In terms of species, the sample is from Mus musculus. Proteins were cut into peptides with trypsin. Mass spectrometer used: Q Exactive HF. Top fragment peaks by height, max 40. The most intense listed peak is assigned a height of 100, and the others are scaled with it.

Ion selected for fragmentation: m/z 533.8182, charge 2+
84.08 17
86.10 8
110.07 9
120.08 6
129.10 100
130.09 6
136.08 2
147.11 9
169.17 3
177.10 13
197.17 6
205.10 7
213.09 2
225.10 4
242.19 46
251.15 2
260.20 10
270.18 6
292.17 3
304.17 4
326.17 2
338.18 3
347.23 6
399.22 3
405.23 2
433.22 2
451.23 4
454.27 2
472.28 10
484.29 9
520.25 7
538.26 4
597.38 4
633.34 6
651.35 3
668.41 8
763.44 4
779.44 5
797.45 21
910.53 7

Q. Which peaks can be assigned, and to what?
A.
* 147.11 = y1
* 260.20 = y2
* 347.23 = y3
* 484.29 = y4
* 597.38 = y5
* 668.41 = y6
* 797.45 = y7
* 910.53 = y8
* 270.18 = b2
* 399.22 = b3
* 130.09 = y1-NH3
* 779.44 = y7-H2O
* 129.10 = a1
* 242.19 = a2
* 225.10 = internal HS
* 251.15 = internal LH
* 338.18 = internal LHS
* 451.23 = internal EALH
* 84.08 = imm. K-NH3
* 86.10 = imm. L/I
* 110.07 = imm. H

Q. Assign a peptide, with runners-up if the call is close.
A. (cam)-VLEALHSIK (fairly high, 85%)

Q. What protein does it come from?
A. Carbonic anhydrase 2 (Ca2, P00920), residues 159 to 167.

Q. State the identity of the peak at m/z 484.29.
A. The signal at m/z 484.29 is annotated y4: the last 4 residues (HSIK), charge 1+.

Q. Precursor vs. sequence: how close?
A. Calculated m/z: 533.8164; error: +3.4 ppm.

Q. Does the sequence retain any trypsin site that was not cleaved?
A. None present.